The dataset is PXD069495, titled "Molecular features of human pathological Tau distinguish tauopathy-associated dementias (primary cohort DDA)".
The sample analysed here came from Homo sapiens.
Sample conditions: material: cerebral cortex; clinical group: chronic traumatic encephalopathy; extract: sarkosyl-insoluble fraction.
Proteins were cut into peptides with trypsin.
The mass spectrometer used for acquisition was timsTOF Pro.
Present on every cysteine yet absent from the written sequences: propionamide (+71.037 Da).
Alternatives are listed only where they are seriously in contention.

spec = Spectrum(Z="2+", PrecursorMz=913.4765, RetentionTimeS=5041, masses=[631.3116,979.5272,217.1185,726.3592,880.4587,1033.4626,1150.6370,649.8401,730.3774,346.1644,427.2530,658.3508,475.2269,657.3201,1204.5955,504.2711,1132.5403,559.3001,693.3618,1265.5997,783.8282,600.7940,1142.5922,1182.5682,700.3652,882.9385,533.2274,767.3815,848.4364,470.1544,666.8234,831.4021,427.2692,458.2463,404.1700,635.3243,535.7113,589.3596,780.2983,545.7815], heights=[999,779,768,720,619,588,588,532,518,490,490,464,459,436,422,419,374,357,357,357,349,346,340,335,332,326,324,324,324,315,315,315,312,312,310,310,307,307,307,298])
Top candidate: LAQQYYLVYQEPIPT
P(correct): 90%
Mass error: +4.7 ppm | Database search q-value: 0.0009 | From protein: Proteasome subunit alpha type-2 (PSMA2, P25787) | Residues: 93-107 | Precursor neutral mass: 1824.938 Da | Peptide ends: one end was not made by the enzyme | Order not shown by the fragments: L1-Y6, Q10-E11, P12-I13, P14-T15
Fragment ions: 217.1185 is y2; 427.2530 is y4; 767.3815 is b6; 880.4587 is b7; 979.5272 is b8; 1142.5922 is b9